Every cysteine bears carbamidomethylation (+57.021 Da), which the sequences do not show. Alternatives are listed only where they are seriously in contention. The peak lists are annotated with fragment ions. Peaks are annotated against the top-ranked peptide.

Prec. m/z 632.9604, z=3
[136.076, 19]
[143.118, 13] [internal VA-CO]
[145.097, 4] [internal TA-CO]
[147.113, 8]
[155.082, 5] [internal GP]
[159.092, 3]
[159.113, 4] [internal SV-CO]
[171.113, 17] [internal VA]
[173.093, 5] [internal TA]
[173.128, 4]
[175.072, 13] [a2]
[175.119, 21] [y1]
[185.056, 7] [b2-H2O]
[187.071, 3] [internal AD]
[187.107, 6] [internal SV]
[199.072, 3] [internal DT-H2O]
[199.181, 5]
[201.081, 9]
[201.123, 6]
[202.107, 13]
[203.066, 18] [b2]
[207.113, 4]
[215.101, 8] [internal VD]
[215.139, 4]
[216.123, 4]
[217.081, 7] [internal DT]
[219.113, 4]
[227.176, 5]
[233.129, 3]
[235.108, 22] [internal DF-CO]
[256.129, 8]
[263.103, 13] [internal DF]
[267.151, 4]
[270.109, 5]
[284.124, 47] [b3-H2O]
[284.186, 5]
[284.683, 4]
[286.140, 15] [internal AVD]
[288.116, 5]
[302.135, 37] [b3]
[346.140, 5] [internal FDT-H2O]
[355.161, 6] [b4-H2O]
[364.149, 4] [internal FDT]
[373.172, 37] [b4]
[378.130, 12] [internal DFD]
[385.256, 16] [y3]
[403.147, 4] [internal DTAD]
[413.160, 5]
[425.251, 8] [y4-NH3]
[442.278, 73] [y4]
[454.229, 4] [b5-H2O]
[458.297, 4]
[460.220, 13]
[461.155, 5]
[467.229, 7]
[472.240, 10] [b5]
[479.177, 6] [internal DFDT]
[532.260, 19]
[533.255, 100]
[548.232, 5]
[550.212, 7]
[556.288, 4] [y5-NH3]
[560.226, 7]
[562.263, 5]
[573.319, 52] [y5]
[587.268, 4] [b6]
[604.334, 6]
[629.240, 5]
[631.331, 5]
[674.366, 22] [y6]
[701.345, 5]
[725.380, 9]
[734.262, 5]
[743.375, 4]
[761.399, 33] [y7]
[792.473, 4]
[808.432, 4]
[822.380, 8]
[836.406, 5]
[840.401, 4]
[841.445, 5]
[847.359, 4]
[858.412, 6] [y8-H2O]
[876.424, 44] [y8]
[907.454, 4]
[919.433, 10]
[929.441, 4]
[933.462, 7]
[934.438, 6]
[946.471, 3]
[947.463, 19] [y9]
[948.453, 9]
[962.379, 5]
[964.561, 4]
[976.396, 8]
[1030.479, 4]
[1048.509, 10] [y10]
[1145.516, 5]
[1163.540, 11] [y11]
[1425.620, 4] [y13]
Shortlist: {"DSVAVDFDTADSTMGPLR": "99%"}
Modified residues: none
Molecular formula: C79H125N21O31S
Mass error: +1.2 ppm
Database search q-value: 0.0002

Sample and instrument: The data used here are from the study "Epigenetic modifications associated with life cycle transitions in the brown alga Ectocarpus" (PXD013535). Sampled organism(s): Ectocarpus siliculosus. The sample: strain: Ec32; material: histones from isolated nuclei; extract: acid-extracted histones, SDS-PAGE gel band, protease digest. Digestion protease: trypsin. Mass spectrometer Q Exactive HF-X, fragmentation HCD.